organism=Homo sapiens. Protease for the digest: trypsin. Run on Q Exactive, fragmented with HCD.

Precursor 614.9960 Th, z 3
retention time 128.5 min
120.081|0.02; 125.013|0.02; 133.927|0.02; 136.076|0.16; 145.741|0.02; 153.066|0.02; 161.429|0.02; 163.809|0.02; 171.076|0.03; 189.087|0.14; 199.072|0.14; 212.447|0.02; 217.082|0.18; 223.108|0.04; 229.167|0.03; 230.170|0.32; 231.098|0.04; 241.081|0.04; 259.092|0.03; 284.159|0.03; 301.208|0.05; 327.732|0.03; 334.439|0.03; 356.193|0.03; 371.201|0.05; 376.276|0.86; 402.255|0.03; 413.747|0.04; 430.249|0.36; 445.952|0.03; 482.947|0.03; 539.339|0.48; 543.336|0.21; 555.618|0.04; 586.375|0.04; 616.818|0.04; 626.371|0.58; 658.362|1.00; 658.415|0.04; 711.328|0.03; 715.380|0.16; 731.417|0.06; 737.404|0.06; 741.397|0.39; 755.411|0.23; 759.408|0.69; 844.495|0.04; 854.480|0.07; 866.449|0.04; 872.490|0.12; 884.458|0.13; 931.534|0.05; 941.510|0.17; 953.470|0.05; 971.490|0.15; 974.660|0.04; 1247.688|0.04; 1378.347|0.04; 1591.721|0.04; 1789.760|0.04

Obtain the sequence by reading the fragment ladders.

From precursor m/z 614.9960 and charge 3+, the neutral mass comes to 1841.966 Da.

In the y series, reading runs from the C-terminus and begins at water plus a proton (19.018):
y1 376.276: +357.258 = K(+229.16)
y2 539.339: +163.063 = Y
y3 626.371: +87.032 = S
y4 755.411: +129.040 = E
y5 884.458: +129.047 = E
y6 971.490: +87.032 = S
Step from the last y ion to MH+: 871.48 = a stretch that the mass alone does not identify

With a proton (1.007) as the starting point, the b ladder from the N-terminus reads:
b1 301.208: +300.201 = A with the terminal +229.16
b2 430.249: +129.041 = E
b3 543.336: +113.087 = L/I
b4 658.362: +115.026 = D
b5 759.408: +101.046 = T
b6 872.490: +113.082 = L/I

The peptide that matches is (tmt)-AELDTLSEESYK(tmt), with a calculated mass of 1841.966 Da. Note that the steps do not separate L from I.

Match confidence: very strong, 99%
Peak annotations: 136.076: imm(Y), 189.087: int(DT-CO), 199.072: int(DT-H2O), 217.082: int(DT), 230.170: whole tag, 231.098: int(EE-CO), 241.081: int(EE-H2O), 259.092: int(EE), 301.208: b1, 376.276: y1, 402.255: a2, 430.249: b2, 539.339: y2, 543.336: b3, 626.371: y3, 658.362: b4, 731.417: a5, 737.404: y4-H2O, 741.397: b5-H2O, 755.411: y4, 759.408: b5, 844.495: a6, 854.480: b6-H2O, 866.449: y5-H2O, 872.490: b6, 884.458: y5, 941.510: b7-H2O, 953.470: y6-H2O, 971.490: y6